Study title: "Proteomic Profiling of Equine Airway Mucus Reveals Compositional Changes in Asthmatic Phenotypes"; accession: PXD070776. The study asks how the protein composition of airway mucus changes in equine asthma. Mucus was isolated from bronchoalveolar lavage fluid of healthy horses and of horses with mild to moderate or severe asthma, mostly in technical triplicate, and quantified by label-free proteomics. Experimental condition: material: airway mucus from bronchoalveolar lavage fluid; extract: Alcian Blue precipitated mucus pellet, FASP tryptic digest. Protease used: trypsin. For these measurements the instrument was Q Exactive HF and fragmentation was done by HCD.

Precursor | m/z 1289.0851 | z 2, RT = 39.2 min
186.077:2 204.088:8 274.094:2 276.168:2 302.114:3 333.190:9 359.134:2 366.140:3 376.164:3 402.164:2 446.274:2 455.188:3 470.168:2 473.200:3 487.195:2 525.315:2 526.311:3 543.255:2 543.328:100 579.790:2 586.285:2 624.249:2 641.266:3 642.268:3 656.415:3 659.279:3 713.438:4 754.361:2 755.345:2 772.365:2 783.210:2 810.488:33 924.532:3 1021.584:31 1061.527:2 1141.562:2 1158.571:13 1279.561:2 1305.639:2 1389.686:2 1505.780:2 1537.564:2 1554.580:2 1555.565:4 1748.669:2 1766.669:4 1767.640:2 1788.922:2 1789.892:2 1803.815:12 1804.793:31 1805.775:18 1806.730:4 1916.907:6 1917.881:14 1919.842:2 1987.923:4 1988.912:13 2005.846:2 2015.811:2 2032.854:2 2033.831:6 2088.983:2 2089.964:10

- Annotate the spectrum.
  - 276.168: y2
- 333.190: y3
- 446.274: y4
- 543.328: y5
- 656.415: y6
- 713.438: y7
- 810.488: y8
- 924.532: y9
- 1021.584: y10
- 302.114: b2
- 359.134: b3
- 487.195: b4
- 659.279: b6
- 772.365: b7
- 525.315: y5-18
- 470.168: b4-17
- 641.266: b6-18
- 754.361: b7-18
- 755.345: b7-17
- 402.164: int(DGQT)

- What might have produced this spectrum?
  WDGQTAICDDGAGYCPNPGIPLGTR, near certain

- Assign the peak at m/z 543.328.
  m/z 543.328 is due to y5, that is, the last 5 residues (PLGTR), charge 1+.